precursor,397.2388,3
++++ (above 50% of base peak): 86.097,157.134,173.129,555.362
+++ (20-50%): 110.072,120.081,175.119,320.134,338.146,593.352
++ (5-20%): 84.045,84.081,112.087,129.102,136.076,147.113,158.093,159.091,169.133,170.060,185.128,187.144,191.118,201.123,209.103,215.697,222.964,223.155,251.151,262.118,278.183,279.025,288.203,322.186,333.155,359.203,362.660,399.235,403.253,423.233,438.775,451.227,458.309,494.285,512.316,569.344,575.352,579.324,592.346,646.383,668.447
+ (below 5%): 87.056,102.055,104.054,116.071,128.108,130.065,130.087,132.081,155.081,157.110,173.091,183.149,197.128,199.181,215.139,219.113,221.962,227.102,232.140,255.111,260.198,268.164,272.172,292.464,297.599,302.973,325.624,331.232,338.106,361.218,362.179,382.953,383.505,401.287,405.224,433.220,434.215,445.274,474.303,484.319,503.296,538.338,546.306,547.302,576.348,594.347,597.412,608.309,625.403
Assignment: AIEAHLPGLLR
P(correct): 99%
Modifications: none | Chemical formula: C54H92N16O14 | Precursor error: -2.8 ppm | Share of listed intensity explained: 54% | Bond coverage: 9 of 10 | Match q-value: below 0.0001 | Protein match: Uncharacterized protein (FRAAL5616, Q0RE62) | Location: 267-277 | Residues the ladder does not order: A1-I2
Explained peaks: 86.097 -> Imm-L/I, 555.362 -> y5, 157.134 -> a2, 110.072 -> Imm-H, 338.146 -> internal EAH, 175.119 -> y1, 320.134 -> internal EAH-H2O, 668.447 -> y6, 251.151 -> internal HL, 223.155 -> internal HL-CO, 451.227 -> internal IEAH, 458.309 -> y4, 185.128 -> b2, 209.103 -> internal AH, 288.203 -> y2, 322.186 -> internal AHL, 278.183 -> y5(2+), 112.087 -> Imm-R-NH3, 403.253 -> y7(2+), 494.285 -> y9-H2O(2+), 84.045 -> Imm-E-H2O, 158.093 -> y1-NH3, 438.775 -> y8(2+), 503.296 -> y9(2+), 405.224 -> internal HLPG, 268.164 -> internal LPG, 102.055 -> Imm-E, 401.287 -> y3, 538.338 -> y5-NH3, 155.081 -> internal PG, 157.110 -> y1-H2O

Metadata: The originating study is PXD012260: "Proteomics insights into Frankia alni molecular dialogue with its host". The sample was taken from Frankia alni ACN14a. Conditions of this sample: strain: ACN14a. The enzyme used for digestion was trypsin. Note that the instrument was Q Exactive.